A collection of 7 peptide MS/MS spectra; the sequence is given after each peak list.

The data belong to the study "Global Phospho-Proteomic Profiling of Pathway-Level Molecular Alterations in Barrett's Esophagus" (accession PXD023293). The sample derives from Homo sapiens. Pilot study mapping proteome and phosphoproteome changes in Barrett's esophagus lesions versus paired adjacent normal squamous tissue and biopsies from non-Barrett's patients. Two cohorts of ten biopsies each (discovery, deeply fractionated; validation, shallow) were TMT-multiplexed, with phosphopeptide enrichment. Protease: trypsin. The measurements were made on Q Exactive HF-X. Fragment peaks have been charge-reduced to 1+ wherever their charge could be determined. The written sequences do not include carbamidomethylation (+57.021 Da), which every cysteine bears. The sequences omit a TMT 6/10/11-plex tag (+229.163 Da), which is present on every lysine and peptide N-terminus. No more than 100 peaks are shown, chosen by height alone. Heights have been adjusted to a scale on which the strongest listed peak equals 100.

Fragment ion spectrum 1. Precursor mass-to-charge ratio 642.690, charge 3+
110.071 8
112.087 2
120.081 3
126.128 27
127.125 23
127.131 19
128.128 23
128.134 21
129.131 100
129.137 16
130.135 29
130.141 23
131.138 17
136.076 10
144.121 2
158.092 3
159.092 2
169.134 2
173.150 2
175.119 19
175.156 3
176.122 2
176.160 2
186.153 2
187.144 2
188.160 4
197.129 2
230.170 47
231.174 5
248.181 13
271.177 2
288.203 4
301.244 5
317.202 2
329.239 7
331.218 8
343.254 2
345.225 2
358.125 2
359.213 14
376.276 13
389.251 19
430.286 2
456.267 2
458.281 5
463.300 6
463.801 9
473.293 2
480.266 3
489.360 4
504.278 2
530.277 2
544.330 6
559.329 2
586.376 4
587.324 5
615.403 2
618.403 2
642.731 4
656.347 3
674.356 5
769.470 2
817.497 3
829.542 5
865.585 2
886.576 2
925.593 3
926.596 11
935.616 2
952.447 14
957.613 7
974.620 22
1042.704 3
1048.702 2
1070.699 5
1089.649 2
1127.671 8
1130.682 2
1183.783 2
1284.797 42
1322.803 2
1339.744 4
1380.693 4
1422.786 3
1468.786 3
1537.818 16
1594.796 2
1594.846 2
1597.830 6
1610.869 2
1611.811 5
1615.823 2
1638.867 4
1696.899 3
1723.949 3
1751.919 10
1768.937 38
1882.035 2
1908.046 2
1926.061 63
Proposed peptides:
  VEESYDLKDTLR, very high, 99%
Fragment matches:
tag reporter	129.131
prec	1926.061
whole tag	230.170
tag reporter	130.135
tag reporter	126.128
tag reporter	128.128
tag reporter	127.125
tag reporter	130.141
y6	974.620
tag reporter	128.134
y1	175.119
y3	389.251
tag reporter	127.131
tag reporter	131.138
tag reporter	129.137
b9	1537.818
b6	952.447
immonium Y	136.076
b1	329.239
y11	1597.830
whole tag iso1	231.174
a1	301.244
b2	458.281
b4	674.356
b3	587.324
y9	1339.744
y2	288.203
internal-DLK	586.376
b10	1638.867
b8	1422.786
y1-NH3	158.092
b4-H2O	656.347
y10	1468.786
a2	430.286
a10	1610.869
y4	504.278
a3	559.329
immonium R-NH3	112.087
y7	1089.649
y2-NH3	271.177
y1 iso1	176.122

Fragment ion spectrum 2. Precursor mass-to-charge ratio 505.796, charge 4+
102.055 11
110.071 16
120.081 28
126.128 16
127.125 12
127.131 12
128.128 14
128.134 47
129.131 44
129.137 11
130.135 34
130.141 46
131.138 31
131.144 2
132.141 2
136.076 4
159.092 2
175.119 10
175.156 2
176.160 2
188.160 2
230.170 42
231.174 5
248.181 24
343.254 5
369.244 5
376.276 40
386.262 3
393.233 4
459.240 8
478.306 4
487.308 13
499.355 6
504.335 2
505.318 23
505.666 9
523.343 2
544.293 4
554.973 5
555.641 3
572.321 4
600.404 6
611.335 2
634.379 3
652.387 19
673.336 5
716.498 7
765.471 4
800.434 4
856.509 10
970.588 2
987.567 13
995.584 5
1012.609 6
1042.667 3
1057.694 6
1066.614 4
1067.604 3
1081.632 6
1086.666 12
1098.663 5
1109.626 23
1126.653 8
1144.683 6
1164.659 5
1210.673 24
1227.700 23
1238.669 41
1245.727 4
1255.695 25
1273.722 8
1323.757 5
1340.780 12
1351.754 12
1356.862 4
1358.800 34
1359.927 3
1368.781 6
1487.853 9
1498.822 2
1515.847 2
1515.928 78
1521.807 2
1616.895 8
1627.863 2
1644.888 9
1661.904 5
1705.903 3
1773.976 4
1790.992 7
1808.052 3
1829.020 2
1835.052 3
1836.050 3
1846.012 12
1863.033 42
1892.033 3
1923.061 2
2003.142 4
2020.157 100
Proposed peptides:
  LRELDRNELFEK, very high, 99%
Fragment matches:
prec	2020.157
tag reporter	128.134
tag reporter	130.141
tag reporter	129.131
whole tag	230.170
b8-NH3	1238.669
y1	376.276
tag reporter	130.135
tag reporter	131.138
immonium F	120.081
b8	1255.695
b7-NH3	1109.626
a8	1227.700
y3	652.387
tag reporter	126.128
tag reporter	128.128
y2-H2O	487.308
a9	1340.780
tag reporter	127.125
b9-NH3	1351.754
tag reporter	127.131
immonium E	102.055
tag reporter	129.137
b5	856.509
b11	1644.888
a10	1487.853
b7	1126.653
a11	1616.895
a3	600.404
b2	499.355
b9	1368.781
b6	1012.609
b1	343.254
b6-NH3	995.584
whole tag iso1	231.174
a7	1098.663
y7	1164.659
y4	765.471
y3-H2O	634.379
b10-NH3	1498.822
tag reporter	131.144
y10	1521.807
b10	1515.847
tag reporter iso1	132.141
b11-NH3	1627.863

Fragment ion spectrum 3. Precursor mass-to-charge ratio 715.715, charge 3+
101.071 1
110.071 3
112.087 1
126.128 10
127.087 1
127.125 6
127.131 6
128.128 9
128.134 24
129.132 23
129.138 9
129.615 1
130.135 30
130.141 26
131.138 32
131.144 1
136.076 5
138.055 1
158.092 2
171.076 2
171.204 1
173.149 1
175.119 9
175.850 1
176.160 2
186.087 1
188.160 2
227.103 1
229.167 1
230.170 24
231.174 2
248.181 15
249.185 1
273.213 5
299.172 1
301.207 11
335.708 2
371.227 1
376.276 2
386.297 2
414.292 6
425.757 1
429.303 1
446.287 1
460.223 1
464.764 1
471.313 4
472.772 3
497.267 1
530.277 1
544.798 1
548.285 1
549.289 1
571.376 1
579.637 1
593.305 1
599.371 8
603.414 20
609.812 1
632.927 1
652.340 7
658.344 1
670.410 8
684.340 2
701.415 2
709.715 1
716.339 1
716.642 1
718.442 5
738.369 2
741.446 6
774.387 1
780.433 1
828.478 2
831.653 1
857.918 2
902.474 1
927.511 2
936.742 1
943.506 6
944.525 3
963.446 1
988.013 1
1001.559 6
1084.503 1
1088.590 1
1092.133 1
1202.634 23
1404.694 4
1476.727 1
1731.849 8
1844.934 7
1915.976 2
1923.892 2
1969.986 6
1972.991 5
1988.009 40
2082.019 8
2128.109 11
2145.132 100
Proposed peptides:
  ALGQAASDNSGPEDAKR, very high, 99%
Fragment matches:
prec	2145.132
tag reporter	131.138
tag reporter	130.135
tag reporter	130.141
whole tag	230.170
tag reporter	128.134
tag reporter	129.132
y9	1202.634
y3	603.414
b1	301.207
tag reporter	126.128
tag reporter	129.138
tag reporter	128.128
y1	175.119
b4	599.371
y15	1731.849
b5	670.410
y16	1844.934
tag reporter	127.131
b2	414.292
tag reporter	127.125
b6	741.446
b8	943.506
y7	1001.559
a1	273.213
y4	718.442
y11	1404.694
b3	471.313
y6 2+	472.772
y4-NH3	701.415
b7	828.478
y12 2+	738.369
y15-NH3 2+	857.918
whole tag iso1	231.174
a2	386.297
y6-NH3	927.511
y1-NH3	158.092
tag reporter	131.144
y9-NH3 2+	593.305
prec-H2O 3+	709.715
immonium R-NH3	112.087
internal-LGQ	299.172
y8	1088.590
immonium Q	101.071
a4	571.376
y8 2+	544.798

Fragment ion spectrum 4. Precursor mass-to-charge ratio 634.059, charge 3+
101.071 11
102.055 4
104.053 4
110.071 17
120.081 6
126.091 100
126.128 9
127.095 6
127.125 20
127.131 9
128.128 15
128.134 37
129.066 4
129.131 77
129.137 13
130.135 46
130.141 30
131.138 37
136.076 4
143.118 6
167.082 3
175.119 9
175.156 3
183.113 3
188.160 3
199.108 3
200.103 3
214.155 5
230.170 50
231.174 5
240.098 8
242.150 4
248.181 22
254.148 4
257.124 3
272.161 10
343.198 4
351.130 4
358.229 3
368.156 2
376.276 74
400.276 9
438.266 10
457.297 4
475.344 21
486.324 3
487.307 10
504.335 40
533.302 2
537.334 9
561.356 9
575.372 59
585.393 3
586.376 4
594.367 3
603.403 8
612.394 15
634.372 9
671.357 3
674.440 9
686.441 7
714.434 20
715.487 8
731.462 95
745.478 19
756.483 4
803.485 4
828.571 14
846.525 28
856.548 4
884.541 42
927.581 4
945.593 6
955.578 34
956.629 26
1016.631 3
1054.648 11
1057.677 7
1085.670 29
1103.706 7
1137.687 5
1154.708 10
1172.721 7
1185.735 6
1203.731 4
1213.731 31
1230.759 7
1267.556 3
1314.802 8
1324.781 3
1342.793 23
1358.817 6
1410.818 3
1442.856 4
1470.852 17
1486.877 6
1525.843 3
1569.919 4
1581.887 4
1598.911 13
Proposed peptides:
  QKMPPGQVISK, high, 90%
Fragment matches:
tag reporter	129.131
y1	376.276
whole tag	230.170
tag reporter	130.135
tag reporter	131.138
tag reporter	128.134
tag reporter	130.141
b3	846.525
tag reporter	127.125
tag reporter	128.128
tag reporter	129.137
immonium Q	101.071
y8	1054.648
tag reporter	126.128
tag reporter	127.131
b2	715.487
whole tag iso1	231.174
immonium M	104.053
b1	358.229
b8	1324.781

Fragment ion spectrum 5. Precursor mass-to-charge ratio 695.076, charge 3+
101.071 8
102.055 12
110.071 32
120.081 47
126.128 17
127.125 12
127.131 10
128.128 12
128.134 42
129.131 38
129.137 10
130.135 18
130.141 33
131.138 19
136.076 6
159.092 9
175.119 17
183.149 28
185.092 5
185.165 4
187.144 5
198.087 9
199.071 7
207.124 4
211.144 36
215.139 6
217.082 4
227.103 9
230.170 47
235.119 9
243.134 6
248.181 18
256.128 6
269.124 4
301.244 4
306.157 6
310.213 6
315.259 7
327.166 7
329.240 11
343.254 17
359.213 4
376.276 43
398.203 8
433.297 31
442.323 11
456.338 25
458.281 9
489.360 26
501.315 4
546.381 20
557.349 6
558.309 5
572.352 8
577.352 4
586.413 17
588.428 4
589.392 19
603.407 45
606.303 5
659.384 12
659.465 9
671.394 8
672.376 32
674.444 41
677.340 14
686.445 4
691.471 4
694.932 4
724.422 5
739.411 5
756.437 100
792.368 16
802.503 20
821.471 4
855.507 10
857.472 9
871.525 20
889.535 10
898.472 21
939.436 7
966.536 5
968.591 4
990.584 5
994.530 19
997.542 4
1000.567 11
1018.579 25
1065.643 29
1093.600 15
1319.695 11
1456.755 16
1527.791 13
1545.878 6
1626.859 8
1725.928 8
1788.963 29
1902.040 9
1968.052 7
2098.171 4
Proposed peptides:
  ILFAQSEPLVPSAAALAR, very high, 99%
Fragment matches:
y8	756.437
immonium F	120.081
whole tag	230.170
b3	603.407
tag reporter	128.134
b4	674.444
tag reporter	129.131
tag reporter	130.141
y11	1065.643
b2	456.338
b7	1018.579
b5	802.503
b6-H2O	871.525
tag reporter	131.138
tag reporter	130.135
y1	175.119
tag reporter	126.128
b1	343.254
tag reporter	127.125
y7	659.384
immonium E	102.055
tag reporter	128.128
b7-H2O	1000.567
y9	855.507
tag reporter	129.137
tag reporter	127.131
b6	889.535
immonium Q	101.071
internal-PSAAA	398.203
y6	572.352
internal-PSAA	327.166
a1	315.259
internal-PSA	256.128
internal-PLV	310.213
a7	990.584
y8-NH3	739.411
y5	501.315
y10	968.591

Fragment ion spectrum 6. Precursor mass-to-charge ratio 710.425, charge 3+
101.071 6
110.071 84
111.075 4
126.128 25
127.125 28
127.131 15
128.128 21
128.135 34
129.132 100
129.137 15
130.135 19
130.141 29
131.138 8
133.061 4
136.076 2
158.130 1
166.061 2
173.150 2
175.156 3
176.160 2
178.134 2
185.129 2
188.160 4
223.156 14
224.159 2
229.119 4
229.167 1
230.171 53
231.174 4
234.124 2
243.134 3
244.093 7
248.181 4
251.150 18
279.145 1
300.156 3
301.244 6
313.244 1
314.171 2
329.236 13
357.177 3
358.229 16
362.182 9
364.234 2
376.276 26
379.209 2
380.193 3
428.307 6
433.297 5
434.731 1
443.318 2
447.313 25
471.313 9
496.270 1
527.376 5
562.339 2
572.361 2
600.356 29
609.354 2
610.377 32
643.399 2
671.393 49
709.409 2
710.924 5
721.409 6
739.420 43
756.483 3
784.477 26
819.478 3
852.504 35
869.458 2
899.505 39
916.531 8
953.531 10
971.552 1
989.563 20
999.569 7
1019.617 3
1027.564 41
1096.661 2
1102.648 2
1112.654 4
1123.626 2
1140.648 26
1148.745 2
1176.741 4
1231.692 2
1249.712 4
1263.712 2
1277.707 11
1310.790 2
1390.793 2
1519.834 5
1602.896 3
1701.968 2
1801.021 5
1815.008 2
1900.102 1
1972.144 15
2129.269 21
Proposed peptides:
  VVVYEKPFFEGK, high, 90%
Fragment matches:
tag reporter	129.132
whole tag	230.171
tag reporter	128.135
tag reporter	130.141
tag reporter	127.125
y1	376.276
tag reporter	126.128
tag reporter	128.128
prec	2129.269
tag reporter	130.135
tag reporter	129.137
tag reporter	127.131
b1	329.236
y6	953.531
tag reporter	131.138
b2	428.307
a1	301.244
y2	433.297
b3	527.376
y11	1801.021
b6	1176.741
whole tag iso1	231.174
b5	819.478
y9	1602.896
y3	562.339
y7	1310.790
a6	1148.745
immonium Y	136.076
y10	1701.968

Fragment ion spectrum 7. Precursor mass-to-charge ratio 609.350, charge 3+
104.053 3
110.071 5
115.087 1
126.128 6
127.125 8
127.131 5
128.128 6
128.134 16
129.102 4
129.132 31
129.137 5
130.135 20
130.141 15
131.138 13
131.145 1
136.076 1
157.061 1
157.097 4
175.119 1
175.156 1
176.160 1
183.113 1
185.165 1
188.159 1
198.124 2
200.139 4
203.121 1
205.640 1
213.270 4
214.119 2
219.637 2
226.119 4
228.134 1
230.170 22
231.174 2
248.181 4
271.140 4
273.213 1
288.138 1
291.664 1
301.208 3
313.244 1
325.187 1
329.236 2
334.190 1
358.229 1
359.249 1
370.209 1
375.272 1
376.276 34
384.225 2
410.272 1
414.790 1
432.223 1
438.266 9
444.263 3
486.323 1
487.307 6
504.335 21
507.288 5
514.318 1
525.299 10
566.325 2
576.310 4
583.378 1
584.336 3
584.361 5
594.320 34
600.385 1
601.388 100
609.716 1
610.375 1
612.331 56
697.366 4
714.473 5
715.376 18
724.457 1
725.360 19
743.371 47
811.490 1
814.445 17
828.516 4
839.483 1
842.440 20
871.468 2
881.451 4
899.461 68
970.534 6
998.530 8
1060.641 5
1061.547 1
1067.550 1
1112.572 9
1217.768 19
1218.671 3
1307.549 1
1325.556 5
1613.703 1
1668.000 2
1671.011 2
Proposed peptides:
  AHSSMVGVNLPQK, very high, 99%
Fragment matches:
y3	601.388
b7	899.461
b4	612.331
b5	743.371
b4-H2O	594.320
y1	376.276
tag reporter	129.132
whole tag	230.170
y2	504.335
tag reporter	130.135
b6	842.440
b5-H2O	725.360
a5	715.376
a6	814.445
tag reporter	128.134
tag reporter	130.141
tag reporter	131.138
b3	525.299
b9	1112.572
b2	438.266
tag reporter	127.125
b8	998.530
y2-NH3	487.307
tag reporter	126.128
tag reporter	128.128
a8	970.534
tag reporter	129.137
tag reporter	127.131
y4	714.473
b3-H2O	507.288
y3-NH3	584.361
immonium H	110.071
b7-H2O	881.451
internal-GVN	271.140
internal-VG-CO	129.102
y5	828.516
internal-NL-CO	200.139
internal-PQ	226.119
internal-VG	157.097
a4	584.336
immonium M	104.053
b1	301.208
whole tag iso1	231.174
internal-VN	214.119
b2 2+	219.637
a7	871.468
internal-GVNL	384.225
internal-PQ-CO	198.124
a2	410.272
internal-NL	228.134
a1	273.213
y2-H2O	486.323
y3-H2O	583.378
internal-NLP	325.187
internal-VGVN	370.209
internal-MVG	288.138
y1-NH3	359.249
y5-NH3	811.490
tag reporter	131.145